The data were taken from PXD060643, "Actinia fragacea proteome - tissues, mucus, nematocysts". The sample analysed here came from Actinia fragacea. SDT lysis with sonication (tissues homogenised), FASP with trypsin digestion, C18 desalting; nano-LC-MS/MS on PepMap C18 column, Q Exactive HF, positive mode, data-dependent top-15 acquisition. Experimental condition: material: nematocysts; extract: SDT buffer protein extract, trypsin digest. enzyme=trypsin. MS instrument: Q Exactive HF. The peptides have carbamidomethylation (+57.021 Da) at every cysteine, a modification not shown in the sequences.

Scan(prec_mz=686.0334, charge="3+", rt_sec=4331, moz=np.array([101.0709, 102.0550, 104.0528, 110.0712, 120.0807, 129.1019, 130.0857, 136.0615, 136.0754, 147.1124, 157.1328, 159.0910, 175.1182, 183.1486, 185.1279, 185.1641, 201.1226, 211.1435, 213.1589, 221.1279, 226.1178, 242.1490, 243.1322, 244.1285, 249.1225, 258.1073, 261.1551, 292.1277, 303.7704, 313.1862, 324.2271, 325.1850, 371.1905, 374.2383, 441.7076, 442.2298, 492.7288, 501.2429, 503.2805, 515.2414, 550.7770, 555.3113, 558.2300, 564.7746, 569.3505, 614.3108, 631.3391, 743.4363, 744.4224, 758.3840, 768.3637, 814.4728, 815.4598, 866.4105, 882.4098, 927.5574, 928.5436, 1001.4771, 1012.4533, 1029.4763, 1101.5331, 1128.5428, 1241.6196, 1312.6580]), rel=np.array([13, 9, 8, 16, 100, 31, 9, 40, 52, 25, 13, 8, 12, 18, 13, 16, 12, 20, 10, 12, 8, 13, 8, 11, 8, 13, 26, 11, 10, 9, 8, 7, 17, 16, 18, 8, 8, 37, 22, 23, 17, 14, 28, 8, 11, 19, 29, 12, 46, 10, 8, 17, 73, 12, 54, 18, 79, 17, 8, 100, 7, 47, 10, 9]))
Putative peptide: YQEHPINFVLALQELNK
Certainty: high
Alternative assignments: none
Chemical formula: C95H146N24O27
Monoisotopic mass: 2055.0789 Da
Matched intensity: 79%
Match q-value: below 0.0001
Stretches of unproven order: Y1-Q2, E3-H4, P5-I6
Labelled peaks: 101.0709 is Q immonium, 102.0550 is E immonium, 110.0712 is H immonium, 120.0807 is F immonium, 129.1019 is y1-H2O, 130.0857 is y1-NH3, 136.0754 is Y immonium, 147.1124 is y1, 157.1328 is int LA-CO, 183.1486 is int PI-CO, 185.1279 is int LA, 185.1641 is int VL-CO, 211.1435 is int PI, 213.1589 is int VL, 242.1490 is int LQ, 243.1322 is int EL, 244.1285 is y2-NH3, 258.1073 is int QE, 261.1551 is y2, 292.1277 is b2, 313.1862 is int ALQ, 325.1850 is int PIN, 371.1905 is int LQE, 374.2383 is y3, 441.7076 is b7^2, 442.2298 is int ALQE, 503.2805 is y4, 515.2414 is b8^2, 558.2300 is b4, 564.7746 is b9^2, 614.3108 is y5-NH3, 631.3391 is y5, 744.4224 is y6, 768.3637 is b6, 815.4598 is y7, 882.4098 is b7, 928.5436 is y8, 1001.4771 is a8, 1012.4533 is b8-NH3, 1029.4763 is b8, 1128.5428 is b9, 1241.6196 is b10, 1312.6580 is b11